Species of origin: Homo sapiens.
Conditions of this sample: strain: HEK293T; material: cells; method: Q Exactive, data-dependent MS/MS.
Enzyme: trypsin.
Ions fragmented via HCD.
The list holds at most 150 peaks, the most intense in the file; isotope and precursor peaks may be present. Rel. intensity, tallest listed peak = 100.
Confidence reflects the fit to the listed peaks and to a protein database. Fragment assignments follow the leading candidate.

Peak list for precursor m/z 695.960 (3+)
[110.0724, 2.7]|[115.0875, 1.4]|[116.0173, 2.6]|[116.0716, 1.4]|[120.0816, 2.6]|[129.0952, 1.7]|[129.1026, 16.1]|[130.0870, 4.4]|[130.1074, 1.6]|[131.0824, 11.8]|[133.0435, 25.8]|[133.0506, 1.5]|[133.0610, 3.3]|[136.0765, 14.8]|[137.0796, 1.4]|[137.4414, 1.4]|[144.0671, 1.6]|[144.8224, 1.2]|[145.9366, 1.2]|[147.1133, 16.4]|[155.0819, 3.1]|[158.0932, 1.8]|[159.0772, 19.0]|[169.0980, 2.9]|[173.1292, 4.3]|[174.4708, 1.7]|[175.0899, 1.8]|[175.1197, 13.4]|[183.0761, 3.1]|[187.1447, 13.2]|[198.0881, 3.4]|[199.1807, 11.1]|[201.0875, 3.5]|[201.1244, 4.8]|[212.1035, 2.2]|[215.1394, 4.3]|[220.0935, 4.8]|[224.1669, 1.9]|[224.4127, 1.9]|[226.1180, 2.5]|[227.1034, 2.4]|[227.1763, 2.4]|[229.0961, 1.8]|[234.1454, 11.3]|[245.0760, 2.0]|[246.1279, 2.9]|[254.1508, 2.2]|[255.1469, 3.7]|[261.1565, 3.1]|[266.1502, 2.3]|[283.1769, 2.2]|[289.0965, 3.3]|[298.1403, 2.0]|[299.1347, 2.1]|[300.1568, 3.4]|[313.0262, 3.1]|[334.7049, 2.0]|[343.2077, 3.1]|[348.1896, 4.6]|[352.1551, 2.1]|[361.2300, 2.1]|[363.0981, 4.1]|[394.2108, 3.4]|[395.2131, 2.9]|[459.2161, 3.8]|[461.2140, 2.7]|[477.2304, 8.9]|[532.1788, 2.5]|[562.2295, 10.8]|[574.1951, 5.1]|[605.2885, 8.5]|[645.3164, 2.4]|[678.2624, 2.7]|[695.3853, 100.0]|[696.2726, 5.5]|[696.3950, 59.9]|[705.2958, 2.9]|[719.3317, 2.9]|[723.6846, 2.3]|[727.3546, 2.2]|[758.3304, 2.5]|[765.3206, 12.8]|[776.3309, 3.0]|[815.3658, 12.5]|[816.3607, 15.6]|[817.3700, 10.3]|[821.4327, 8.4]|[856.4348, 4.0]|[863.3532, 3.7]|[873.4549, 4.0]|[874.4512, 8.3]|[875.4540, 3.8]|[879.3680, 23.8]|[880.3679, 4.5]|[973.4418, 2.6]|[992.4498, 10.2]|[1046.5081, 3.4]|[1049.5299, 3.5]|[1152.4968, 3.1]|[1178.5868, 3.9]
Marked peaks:
  147.11 y1 +K
  234.15 y2 +S
  348.19 y3 +N
  477.23 y4 +E
  605.29 y5 +Q
  765.32 y6 +C[Carbamidomethyl]
  879.37 y7 +N
  992.45 y8 +L
  1152.50 y9 +C[Carbamidomethyl]
  159.08 b2 +SA
  705.30 b7
  863.35 b9 +TG
  129.10 y1-H2O
  130.09 y1-NH3
  459.22 y4-H2O
  574.20 b6-H2O
  131.08 a2
  289.10 int. GAC[Carbamidomethyl]
  300.16 int. DAL
  363.10 int. SC[Carbamidomethyl]D
  133.04 immonium C(cam)
  130.11 y1-H2O 13C
  880.37 y7 13C
Peptide: SASC[Carbamidomethyl]DALTGAC[Carbamidomethyl]LNC[Carbamidomethyl]QENSK
Confidence in the match: firm, 99%
Modifications: carbamidomethylation on C4, carbamidomethylation on C11 and carbamidomethylation on C14 | Molecular formula: C79H132N26O34S3 | Calculated monoisotopic mass: 2084.8561 Da | Intensity explained: 32% | Organism: Homo sapiens | Precursor neutral mass: 2084.858 Da | Residues whose order the peaks leave open: S1-A2, S3-L7, T8-G9